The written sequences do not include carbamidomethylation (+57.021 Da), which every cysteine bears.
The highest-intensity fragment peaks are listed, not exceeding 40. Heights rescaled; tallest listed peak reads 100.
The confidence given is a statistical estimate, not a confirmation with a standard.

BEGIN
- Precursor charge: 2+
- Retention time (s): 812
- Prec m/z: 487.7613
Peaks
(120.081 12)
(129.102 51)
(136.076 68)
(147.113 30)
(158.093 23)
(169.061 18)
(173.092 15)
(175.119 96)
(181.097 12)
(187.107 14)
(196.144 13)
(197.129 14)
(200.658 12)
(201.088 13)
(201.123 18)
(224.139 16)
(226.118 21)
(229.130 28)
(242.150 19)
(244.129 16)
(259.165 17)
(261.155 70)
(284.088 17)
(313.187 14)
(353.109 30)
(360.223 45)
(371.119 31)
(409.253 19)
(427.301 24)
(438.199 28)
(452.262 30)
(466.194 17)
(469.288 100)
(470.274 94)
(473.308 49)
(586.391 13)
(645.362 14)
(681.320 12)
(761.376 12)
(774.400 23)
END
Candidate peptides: {"EGDSLIVNK": "near certain"}
PTMs: none
Formula: C41H71N11O16
Precursor mass error: +0.0 ppm
Backbone bonds with an ion: 5 of 8
Protein match: Apolipophorins (LOC408961, A0A7M7SQ18)
Taxon: Apis mellifera
Neutral mass: 973.508 Da
Order not fixed by the main ion series: E1-S4
Marked peaks: 129.102 = y1-H2O; 147.113 = y1; 169.061 = b2-H2O; 244.129 = y2-NH3; 261.155 = y2; 284.088 = b3-H2O; 360.223 = y3; 371.119 = b4-H2O; 473.308 = y4; 586.391 = y5

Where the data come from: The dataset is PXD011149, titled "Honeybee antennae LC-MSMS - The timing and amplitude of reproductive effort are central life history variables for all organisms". Organism(s): Apis mellifera. Proteolysis: trypsin. Instrument used: Q Exactive.